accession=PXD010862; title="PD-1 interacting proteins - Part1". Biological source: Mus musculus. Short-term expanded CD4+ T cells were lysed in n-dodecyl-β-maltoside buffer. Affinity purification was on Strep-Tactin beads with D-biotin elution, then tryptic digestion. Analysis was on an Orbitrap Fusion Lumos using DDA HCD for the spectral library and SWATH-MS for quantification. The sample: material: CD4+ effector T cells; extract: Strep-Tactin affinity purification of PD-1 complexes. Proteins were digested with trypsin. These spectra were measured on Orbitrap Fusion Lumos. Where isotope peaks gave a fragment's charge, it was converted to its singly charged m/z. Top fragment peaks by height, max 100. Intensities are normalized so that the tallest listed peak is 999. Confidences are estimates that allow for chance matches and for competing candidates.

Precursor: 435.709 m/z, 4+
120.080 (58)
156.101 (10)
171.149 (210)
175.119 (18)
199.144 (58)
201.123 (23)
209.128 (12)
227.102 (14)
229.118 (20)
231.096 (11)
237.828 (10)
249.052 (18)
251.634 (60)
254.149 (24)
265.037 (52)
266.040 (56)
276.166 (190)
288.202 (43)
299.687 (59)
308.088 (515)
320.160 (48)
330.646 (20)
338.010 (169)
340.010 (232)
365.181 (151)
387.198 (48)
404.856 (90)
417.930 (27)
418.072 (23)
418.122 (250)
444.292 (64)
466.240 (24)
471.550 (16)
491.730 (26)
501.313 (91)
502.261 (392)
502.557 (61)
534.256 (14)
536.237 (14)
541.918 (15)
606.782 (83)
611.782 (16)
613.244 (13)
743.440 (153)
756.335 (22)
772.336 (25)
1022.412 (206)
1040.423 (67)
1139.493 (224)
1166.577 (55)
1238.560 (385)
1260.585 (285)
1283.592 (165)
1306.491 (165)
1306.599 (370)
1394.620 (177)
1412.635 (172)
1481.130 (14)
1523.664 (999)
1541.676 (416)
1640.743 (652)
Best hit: VVEEAPSIFLDPETR + a calcium ion in place of two protons (+37.947 Da) (site open)
Confidence: good
Neutral mass: 1738.807 Da
Assigned peaks: 120.080 imm. F, 171.149 a2, 175.119 y1, 199.144 b2, 201.123 int. SI, 227.102 int. PE, 229.118 int. VE, 231.096 int. ET, 251.634 y4++, 276.166 y2, 387.198 y3-H2O, 502.261 y4, 606.782 y10++, 1238.560 b11, 1283.592 y11, 1394.620 y12-H2O, 1412.635 y12, 1523.664 y13-H2O, 1541.676 y13, 1640.743 y14